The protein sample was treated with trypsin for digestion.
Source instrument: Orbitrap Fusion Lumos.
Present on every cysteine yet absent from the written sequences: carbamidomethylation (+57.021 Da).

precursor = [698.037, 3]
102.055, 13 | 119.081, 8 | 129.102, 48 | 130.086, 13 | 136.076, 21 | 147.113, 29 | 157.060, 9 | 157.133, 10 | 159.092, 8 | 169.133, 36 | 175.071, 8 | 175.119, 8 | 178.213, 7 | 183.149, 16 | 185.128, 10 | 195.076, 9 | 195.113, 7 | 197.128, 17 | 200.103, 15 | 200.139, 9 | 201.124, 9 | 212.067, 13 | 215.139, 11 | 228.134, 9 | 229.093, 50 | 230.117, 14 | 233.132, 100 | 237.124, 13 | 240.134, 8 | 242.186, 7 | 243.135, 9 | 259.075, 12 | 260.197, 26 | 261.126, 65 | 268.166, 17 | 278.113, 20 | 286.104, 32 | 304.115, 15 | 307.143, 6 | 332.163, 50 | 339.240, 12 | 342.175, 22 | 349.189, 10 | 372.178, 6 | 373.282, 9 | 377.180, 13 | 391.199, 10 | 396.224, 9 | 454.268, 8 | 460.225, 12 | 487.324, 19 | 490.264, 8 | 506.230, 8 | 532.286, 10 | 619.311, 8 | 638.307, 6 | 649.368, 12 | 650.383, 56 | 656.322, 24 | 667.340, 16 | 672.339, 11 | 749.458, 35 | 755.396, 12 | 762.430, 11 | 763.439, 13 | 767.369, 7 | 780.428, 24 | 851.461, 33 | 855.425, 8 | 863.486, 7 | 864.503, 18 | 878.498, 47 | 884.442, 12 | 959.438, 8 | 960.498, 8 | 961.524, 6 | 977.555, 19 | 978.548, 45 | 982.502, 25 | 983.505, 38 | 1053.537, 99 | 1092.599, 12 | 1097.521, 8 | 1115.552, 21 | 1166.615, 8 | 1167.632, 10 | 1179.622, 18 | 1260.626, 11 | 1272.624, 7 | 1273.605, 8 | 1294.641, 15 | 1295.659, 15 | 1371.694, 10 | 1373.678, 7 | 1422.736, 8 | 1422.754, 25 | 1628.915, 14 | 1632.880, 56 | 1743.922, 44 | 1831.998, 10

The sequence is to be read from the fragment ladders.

Taking the precursor at m/z 698.037 with its charge of 3+, we get a neutral mass of 2091.089 Da.

y series, C-terminal residue first, counted from water plus a proton (19.018):
y1 147.113: +128.095 = K
y2 260.197: +113.084 = L/I
y3 373.282: +113.085 = L/I
y4 487.324: +114.042 = N
y5 650.383: +163.059 = Y
y6 749.458: +99.075 = V
y7 878.498: +129.040 = E
y8 977.555: +99.057 = V
y9 1092.599: +115.044 = D
y10 1179.622: +87.023 = S
y11 1294.641: +115.019 = D
y12 1422.754: +128.113 = K
y14 1632.880: +210.126 = a gap (could be L/I + P, in either order)
End of the y ladder to MH+: 459.22 = an open gap

Here is the b series, read from the N-terminus and starting from a proton (1.007):
b2 261.126: +260.119 = a gap (could be L/I + M(+15.99), or P + Y, in either order)
b3 332.163: +71.037 = A
b4 460.225: +128.062 = Q
b(n) 1115.552: +655.327 = an open gap

So far the sequence reads [260.119 Da]AQ[210.126 Da]KDSDVEVYNLLK, with masses in place of the unread parts. L = Leu or Ile.

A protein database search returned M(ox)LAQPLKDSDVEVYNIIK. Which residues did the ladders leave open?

M(ox)L accounts for the 260.119 gap (calc. 260.119).
PL accounts for the 210.126 gap (calc. 210.137).
The peptide's calculated mass is 2091.092 Da.

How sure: near certain, 99%
Fragment ions:
- y1, 147.113
- y2, 260.197
- y3, 373.282
- y4, 487.324
- y5, 650.383
- y6, 749.458
- y7, 878.498
- y8, 977.555
- y9, 1092.599
- y10, 1179.622
- y11, 1294.641
- y12, 1422.754
- y14, 1632.880
- y16, 1831.998
- b2, 261.126
- b3, 332.163
- b4, 460.225
- b10, 1115.552
- b12++, 672.339
- y1-H2O, 129.102
- y1-NH3, 130.086
- y2-H2O, 242.186
- y15-NH3, 1743.922
- b2-CH4SO, 197.128
- b3-CH4SO, 268.166
- b4-CH4SO, 396.224
- b9-H2O, 982.502
- b9-NH3, 983.505
- b10-H2O, 1097.521
- a2, 233.132
- int(LA-CO), 157.133
- int(LA), 185.128
- int(AQ), 200.103
- int(NI-CO), 200.139
- int(NI), 228.134
- int(YN), 278.113
- int(PLK), 339.240
- int(VYN), 377.180
- int(YNI), 391.199
- int(PLKD), 454.268
- int(VYNI), 490.264
- int(PLKDSD), 656.322
- E immonium, 102.055
- Y immonium, 136.076